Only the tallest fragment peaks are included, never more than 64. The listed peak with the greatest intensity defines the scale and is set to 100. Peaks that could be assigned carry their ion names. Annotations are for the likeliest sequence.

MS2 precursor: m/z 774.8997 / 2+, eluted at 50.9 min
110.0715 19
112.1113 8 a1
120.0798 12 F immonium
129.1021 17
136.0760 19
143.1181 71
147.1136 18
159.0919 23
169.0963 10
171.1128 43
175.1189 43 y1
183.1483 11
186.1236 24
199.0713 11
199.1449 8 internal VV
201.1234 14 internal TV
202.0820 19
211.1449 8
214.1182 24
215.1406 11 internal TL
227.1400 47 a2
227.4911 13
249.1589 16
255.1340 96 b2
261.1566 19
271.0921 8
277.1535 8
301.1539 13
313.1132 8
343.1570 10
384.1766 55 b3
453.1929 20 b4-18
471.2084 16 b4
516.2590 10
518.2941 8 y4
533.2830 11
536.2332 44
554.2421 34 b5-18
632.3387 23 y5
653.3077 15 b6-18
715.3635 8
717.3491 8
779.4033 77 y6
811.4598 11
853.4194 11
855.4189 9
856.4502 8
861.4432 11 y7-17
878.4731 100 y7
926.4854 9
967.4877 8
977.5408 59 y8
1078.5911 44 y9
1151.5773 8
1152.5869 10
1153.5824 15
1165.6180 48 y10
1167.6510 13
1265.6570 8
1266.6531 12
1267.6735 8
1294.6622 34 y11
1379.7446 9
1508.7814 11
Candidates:
* (+26.02)-LDESTVVFNTLER - strong
Monoisotopic mass: 1547.7831 Da; Share of listed intensity explained: 55%; Bond coverage: 9 of 12; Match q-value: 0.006; Measured neutral mass: 1547.785 Da

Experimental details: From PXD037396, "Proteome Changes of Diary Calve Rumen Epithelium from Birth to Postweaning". The sample was taken from Bos taurus. Sample details: strain: Holstein; material: rumen epithelium. Digested with trypsin. Acquisition details: instrument Q Exactive HF, fragmentation HCD.